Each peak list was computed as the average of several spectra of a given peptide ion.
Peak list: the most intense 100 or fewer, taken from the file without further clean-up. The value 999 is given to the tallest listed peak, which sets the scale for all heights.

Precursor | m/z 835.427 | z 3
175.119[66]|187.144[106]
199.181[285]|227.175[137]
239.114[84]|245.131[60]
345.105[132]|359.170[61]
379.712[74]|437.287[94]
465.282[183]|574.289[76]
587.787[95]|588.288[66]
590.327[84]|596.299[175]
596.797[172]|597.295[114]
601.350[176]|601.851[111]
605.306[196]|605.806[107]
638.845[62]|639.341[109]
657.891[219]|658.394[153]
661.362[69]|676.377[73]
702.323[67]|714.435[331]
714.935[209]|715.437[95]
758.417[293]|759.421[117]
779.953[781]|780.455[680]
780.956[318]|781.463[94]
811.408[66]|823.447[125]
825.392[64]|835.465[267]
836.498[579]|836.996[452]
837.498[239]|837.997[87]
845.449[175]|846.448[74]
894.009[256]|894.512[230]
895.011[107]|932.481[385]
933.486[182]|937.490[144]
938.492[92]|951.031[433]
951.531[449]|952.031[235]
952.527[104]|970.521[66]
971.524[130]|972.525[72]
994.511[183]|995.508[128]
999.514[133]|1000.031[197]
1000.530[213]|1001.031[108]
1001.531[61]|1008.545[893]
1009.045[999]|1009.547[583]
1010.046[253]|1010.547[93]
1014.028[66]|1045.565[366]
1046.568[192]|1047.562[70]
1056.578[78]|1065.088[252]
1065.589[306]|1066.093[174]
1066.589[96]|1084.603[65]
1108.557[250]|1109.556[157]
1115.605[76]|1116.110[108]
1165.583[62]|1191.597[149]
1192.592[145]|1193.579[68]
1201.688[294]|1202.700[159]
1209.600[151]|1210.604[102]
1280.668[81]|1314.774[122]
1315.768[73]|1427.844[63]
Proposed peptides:
* N[Deamidated]GNTLDNDIM[Oxidation]LIKLSSPATLNSR | low
* NGN[Deamidated]TLDNDIM[Oxidation]LIKLSSPATLNSR | very low
* NGNTLDN[Deamidated]DIM[Oxidation]LIKLSSPATLNSR | very low
Localization is not certain.
Peak labels for the first candidate: y1 = 175.12 | y3-NH3 = 359.17 | y7(2+) = 379.71 | y5 = 590.33 | y6 = 661.36 | y7 = 758.42 | y7+i = 759.42 | y8 = 845.45 | y8+i = 846.45 | y9 = 932.48 | y9+i = 933.49 | y10 = 1045.57 | y10+i = 1046.57 | y10+2i = 1047.56 | b22(2+) = 1165.58

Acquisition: Source species: Escherichia coli. The fragments were produced by HCD.